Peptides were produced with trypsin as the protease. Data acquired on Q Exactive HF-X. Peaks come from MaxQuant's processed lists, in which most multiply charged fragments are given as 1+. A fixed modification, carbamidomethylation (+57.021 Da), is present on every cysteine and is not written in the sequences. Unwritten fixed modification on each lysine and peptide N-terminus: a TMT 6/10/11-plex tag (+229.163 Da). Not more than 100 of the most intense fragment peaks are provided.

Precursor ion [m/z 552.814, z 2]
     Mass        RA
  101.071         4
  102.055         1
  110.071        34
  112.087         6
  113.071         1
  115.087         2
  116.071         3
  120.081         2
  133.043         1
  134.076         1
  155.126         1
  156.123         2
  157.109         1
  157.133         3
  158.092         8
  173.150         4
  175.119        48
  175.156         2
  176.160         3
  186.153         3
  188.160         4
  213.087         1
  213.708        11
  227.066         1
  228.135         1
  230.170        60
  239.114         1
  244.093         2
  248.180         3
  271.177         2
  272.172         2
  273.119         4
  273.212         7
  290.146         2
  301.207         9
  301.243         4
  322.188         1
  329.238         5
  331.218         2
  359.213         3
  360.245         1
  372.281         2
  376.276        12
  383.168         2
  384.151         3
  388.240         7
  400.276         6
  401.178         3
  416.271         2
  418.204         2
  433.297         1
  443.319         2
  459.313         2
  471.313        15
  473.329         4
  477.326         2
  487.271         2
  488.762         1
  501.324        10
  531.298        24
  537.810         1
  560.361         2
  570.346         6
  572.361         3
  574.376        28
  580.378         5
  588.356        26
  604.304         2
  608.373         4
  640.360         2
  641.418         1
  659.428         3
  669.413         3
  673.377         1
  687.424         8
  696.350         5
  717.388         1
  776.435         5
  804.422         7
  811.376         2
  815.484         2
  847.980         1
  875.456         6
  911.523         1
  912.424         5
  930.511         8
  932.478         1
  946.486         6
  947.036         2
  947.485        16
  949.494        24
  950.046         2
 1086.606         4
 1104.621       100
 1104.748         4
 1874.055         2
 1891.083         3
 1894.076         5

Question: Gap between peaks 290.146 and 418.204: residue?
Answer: Measured gap 128.058 versus residue mass 128.059: a match to glutamine (Q).

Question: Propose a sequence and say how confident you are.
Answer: ASLSVQDR
Confidence in the match: 99%

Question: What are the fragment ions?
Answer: 101.071 [Imm-Q], 112.087 [Imm-R-NH3], 157.109 [y1-H2O], 158.092 [y1-NH3], 175.119 [y1], 230.170 [tag ion], 273.119 [y2-NH3], 273.212 [a1], 290.146 [y2], 301.207 [b1], 360.245 [a2], 388.240 [b2], 401.178 [y3-NH3], 418.204 [y3], 473.329 [a3], 501.324 [b3], 560.361 [a4], 570.346 [b4-H2O], 588.356 [b4], 604.304 [y5], 659.428 [a5], 669.413 [b5-H2O], 687.424 [b5], 717.388 [y6], 804.422 [y7], 815.484 [b6], 930.511 [b7], 1104.621 [prec]

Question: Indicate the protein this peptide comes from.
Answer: Protein mono-ADP-ribosyltransferase PARP10 (PARP10, Q53GL7), residues 924 to 931.

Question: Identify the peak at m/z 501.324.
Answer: The signal at m/z 501.324 corresponds to b3, namely the first 3 residues (ASL), charge 1+.

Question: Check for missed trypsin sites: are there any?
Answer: Missed cleavages: none.

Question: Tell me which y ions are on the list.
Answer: y1, y2, y3, y5, y6 and y7.